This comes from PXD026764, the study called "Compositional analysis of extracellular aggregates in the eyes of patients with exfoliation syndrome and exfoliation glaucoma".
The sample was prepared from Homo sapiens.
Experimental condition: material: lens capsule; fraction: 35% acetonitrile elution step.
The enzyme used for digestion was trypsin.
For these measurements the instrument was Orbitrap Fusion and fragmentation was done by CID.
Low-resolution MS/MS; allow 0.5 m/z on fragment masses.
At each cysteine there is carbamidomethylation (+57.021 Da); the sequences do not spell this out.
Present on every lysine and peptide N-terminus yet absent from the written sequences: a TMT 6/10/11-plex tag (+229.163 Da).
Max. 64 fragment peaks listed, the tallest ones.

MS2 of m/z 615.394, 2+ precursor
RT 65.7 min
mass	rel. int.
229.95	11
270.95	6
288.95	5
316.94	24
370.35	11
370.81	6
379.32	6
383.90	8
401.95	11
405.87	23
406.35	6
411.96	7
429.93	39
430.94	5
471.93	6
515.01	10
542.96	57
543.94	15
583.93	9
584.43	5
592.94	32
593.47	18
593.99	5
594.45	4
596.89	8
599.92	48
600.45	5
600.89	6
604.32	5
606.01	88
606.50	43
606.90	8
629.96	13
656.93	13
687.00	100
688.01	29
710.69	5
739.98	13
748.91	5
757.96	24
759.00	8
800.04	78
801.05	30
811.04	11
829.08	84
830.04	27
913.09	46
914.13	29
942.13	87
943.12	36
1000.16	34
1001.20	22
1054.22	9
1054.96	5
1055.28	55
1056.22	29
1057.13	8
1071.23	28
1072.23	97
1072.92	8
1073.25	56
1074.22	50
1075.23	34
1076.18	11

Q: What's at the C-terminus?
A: Arginine, R.

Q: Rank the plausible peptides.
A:
- SLLGGTALLR, 99%

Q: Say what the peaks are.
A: 288.95: a1 | 316.94: b1 | 383.90: y3-NH3 | 401.95: a2 | 411.96: b2-H2O | 429.93: b2 | 430.94: b2 iso1 | 471.93: y4 | 515.01: a3 | 542.96: b3 | 543.94: b3 iso1 | 599.92: b4 | 606.01: prec-H2O²⁺ | 629.96: y6 | 656.93: b5 | 687.00: y7 | 688.01: y7 iso1 | 739.98: b6-H2O | 757.96: b6 | 759.00: b6 iso1 | 800.04: y8 | 801.05: y8 iso1 | 811.04: b7-H2O | 829.08: b7 | 830.04: b7 iso1 | 913.09: y9 | 914.13: y9 iso1 | 942.13: b8 | 943.12: b8 iso1 | 1055.28: b9 | 1056.22: b9 iso1

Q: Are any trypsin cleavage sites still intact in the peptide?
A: None.

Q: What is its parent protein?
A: Leucine-rich repeat, immunoglobulin-like domain and transmembrane domain-containing protein 1 (LRIT1, Q9P2V4), residues 265 to 274.

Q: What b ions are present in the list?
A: b1, b2, b3, b4, b5, b6, b7, b8 and b9.